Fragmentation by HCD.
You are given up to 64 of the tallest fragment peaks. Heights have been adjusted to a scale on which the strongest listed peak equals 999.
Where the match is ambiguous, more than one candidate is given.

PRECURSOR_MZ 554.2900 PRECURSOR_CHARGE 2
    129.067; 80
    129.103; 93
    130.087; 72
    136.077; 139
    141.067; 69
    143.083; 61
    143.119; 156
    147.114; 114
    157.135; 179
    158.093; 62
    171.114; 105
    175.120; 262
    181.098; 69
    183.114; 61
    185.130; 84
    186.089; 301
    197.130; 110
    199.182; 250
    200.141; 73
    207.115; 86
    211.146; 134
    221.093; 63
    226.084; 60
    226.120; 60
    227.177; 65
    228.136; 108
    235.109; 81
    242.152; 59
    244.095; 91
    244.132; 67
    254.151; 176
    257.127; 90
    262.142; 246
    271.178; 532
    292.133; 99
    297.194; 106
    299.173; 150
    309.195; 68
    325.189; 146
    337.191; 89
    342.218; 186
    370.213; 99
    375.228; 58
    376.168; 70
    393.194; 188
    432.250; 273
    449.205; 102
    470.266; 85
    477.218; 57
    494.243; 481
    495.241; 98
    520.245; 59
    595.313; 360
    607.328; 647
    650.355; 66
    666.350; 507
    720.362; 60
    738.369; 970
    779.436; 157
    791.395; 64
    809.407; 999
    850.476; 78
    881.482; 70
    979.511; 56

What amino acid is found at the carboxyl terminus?
Arginine, written R.

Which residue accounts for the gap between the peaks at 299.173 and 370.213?
The observed gap, 71.040, agrees with the residue mass of alanine (A), 71.037.

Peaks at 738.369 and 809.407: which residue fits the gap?
Taking the difference yields 71.038, in agreement with alanine (A), residue mass 71.037.

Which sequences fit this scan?
- AGGLAMLTSMR	very strong, 99%

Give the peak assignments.
y7 809.407
y6 738.369
y5 607.328
a4 271.178
y4 494.243
b3 186.089
y1 175.120
y3 393.194
a5 342.218
LA-CO internal 157.135
GL-CO internal 143.119
b4 299.173
GGL internal 228.136
GL internal 171.114
b5 370.213
LA internal 185.130
b2 129.067
y3-NH3 376.168
y7-H2O 791.395
a3 158.093
y6-H2O 720.362
GLA internal 242.152
y4-NH3 477.218
y9 979.511

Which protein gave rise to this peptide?
Protein unc-45 homolog A (UNC45A, Q9H3U1), residues 839 to 849.